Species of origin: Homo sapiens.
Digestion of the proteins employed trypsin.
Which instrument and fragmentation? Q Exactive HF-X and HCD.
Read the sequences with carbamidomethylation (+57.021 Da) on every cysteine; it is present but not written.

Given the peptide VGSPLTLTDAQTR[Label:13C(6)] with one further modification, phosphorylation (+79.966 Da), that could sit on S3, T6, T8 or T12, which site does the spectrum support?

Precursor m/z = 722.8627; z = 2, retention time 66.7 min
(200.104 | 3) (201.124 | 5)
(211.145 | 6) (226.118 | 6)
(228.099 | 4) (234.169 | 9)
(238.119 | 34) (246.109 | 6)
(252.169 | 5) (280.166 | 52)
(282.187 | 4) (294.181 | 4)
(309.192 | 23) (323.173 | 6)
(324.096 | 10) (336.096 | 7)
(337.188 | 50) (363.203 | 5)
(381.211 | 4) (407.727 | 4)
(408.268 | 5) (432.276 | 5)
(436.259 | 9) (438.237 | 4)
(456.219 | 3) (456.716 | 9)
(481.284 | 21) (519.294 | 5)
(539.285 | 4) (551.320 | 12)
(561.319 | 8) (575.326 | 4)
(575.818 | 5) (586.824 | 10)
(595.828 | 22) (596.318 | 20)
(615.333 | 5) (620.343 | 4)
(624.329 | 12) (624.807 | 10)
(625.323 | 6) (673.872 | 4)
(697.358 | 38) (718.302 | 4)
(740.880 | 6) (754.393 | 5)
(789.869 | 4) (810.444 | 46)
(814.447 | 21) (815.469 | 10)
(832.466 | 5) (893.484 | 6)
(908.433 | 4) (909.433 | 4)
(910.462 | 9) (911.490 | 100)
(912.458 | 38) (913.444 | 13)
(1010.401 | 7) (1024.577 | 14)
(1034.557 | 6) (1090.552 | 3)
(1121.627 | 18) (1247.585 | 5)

VGS[Phospho]PLTLTDAQTR[Label:13C(6)], with S3 as the site. The fragment evidence, y8 at 911.490, y9 at 1024.577 and y10 at 1121.627, agrees with S3 but not with T6. A modification at S3 accounts for y6 at 697.358, y7 at 810.444 and y8 at 911.490, whereas one at T8 does not. Ion(s) y6 at 697.358, y7 at 810.444 and y8 at 911.490: match for S3, no match for T12.

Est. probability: 0.99
What each peak is:
200.104 → internal-AQ
211.145 → internal-PL
226.118 → b3-H3PO4
282.187 → y2
323.173 → b4-H3PO4
324.096 → b3
436.259 → b5-H3PO4
481.284 → y4
561.319 → y10^2
595.828 → y11-H3PO4^2
673.872 → prec-H3PO4^2
697.358 → y6
810.444 → y7
893.484 → y8-H2O
911.490 → y8
1024.577 → y9
1121.627 → y10